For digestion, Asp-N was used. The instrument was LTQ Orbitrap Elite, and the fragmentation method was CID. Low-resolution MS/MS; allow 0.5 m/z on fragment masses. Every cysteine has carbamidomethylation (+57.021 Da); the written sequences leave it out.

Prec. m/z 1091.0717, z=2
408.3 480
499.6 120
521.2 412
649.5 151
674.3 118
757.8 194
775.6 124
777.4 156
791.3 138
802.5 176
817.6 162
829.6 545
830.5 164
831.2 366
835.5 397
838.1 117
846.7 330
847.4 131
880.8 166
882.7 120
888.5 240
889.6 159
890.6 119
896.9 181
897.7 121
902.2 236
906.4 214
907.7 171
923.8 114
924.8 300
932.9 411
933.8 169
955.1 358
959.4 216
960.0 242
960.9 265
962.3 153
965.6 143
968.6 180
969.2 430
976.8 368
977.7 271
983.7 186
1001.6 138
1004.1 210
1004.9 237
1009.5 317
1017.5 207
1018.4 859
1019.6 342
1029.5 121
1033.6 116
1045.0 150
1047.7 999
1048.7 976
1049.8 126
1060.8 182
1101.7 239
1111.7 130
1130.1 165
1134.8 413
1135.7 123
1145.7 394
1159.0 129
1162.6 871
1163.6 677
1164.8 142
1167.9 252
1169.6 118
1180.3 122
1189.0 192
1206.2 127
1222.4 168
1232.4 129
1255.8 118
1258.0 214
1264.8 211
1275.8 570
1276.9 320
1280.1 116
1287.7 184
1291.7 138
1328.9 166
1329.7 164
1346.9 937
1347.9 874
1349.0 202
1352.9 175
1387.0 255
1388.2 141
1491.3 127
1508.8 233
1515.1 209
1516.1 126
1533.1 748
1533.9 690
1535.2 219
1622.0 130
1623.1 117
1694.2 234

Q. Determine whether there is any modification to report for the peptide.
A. No modification to report.

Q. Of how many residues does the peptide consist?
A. 19 residues.

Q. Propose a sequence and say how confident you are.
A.
* DEYLKWAIDAFRLATAAVQ (99%)

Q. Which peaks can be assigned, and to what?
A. 408.3 -> b3+; 521.2 -> b4+; 649.5 -> b5+; 674.3 -> y13++; 817.6 -> b6-H2O+; 829.6 -> y8+; 830.5 -> y8+ isotope; 831.2 -> y15++; 835.5 -> b6+; 888.5 -> b7-H2O+; 906.4 -> b7+; 969.2 -> y17++; 976.8 -> y9+; 977.7 -> y9+ isotope; 1001.6 -> b8-H2O+; 1018.4 -> b18++; 1047.7 -> y10+; 1134.8 -> b9+; 1135.7 -> b9+ isotope; 1162.6 -> y11+; 1163.6 -> y11+ isotope; 1275.8 -> y12+; 1276.9 -> y12+ isotope; 1328.9 -> y13-H2O+; 1329.7 -> y13-H2O+ isotope; 1346.9 -> y13+; 1347.9 -> y13+ isotope; 1352.9 -> b11+; 1508.8 -> b12+; 1533.1 -> y14+; 1533.9 -> y14+ isotope; 1622.0 -> b13+; 1623.1 -> b13+ isotope

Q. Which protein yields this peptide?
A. Probable 5-methyltetrahydropteroyltriglutamate--homocysteine methyltransferase (met26, Q9UT19), residues 626 to 644.

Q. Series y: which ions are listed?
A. y8, y9, y10, y11, y12, y13, y14, y15 and y17.

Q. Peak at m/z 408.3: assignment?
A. The signal at m/z 408.3 is annotated b3+: the first 3 residues (DEY), charge 1+.

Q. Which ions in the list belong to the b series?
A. b3, b4, b5, b6, b7, b9, b11, b12, b13 and b18.